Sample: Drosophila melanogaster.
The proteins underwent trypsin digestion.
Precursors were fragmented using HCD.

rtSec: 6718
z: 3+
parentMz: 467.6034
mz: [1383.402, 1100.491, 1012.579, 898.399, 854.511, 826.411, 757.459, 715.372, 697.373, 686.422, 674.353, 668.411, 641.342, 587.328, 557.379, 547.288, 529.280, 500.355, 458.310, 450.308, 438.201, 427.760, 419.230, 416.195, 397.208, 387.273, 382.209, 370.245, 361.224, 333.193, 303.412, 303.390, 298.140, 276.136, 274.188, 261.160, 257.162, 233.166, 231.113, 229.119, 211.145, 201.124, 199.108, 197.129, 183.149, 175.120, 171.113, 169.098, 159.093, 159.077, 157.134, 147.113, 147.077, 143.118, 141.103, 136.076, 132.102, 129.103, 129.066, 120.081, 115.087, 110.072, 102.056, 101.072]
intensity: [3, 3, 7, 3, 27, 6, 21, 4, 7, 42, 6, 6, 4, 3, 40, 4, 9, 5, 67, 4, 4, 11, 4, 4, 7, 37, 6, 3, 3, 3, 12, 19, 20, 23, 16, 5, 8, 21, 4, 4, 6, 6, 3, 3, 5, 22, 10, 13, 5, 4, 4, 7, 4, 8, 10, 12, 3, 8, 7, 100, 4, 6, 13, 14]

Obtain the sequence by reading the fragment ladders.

Precursor m/z = 467.6034, charge = 3+, neutral mass = 1399.788 Da.

Reading the y ions from the C-terminus, with water plus a proton (19.018) as the start:
y1 175.120: +156.102 = R
y2 274.188: +99.068 = V
y3 387.273: +113.085 = L/I
y4 458.310: +71.037 = A
y5 557.379: +99.069 = V
y6 686.422: +129.043 = E
y7 757.459: +71.037 = A
y8 854.511: +97.052 = P
y10 1012.579: +158.068 = a gap consistent with A + S, or G + T
Delta (MH+ - last y): 388.22 = an unassigned stretch

Stepping through the b ions from the N-terminus, beginning from a proton (1.007):
b? 129.066: +128.059 = a gap consistent with Q, or A + G
b? 276.136: +147.070 = F
b? 547.288: +271.152 = an unassigned stretch

From b 276.136, y 1012.579 and the neutral mass: 113.09 = L/I

These singly charged ions give only part of the sequence: [128.059]FL[158.068]PAEVALVR. Leu and Ile weigh the same, so both are written L.

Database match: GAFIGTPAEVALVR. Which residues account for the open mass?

- GA: calculated 128.059, observed 128.059
- GT: calculated 158.069, observed 158.068
Peptide mass: 1399.782 Da (calculated).

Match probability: 99%
What each peak is:
* 101.072 = a2
* 102.056 = imm E
* 120.081 = imm F
* 129.066 = b2
* 141.103 = internal PA-CO
* 143.118 = internal IG-CO
* 159.077 = internal GT
* 169.098 = internal PA
* 171.113 = internal IG
* 175.120 = y1
* 199.108 = internal TP
* 201.124 = internal EV-CO
* 229.119 = internal EV
* 233.166 = internal FI-CO
* 257.162 = y2-NH3
* 261.160 = internal FI
* 274.188 = y2
* 276.136 = b3
* 298.140 = internal PAE
* 370.245 = y3-NH3
* 387.273 = y3
* 397.208 = internal PAEV
* 419.230 = internal FIGT
* 427.760 = y8++
* 458.310 = y4
* 529.280 = b6-H2O
* 547.288 = b6
* 557.379 = y5
* 668.411 = y6-H2O
* 686.422 = y6
* 697.373 = b8-H2O
* 757.459 = y7
* 826.411 = b9-H2O
* 854.511 = y8
* 1012.579 = y10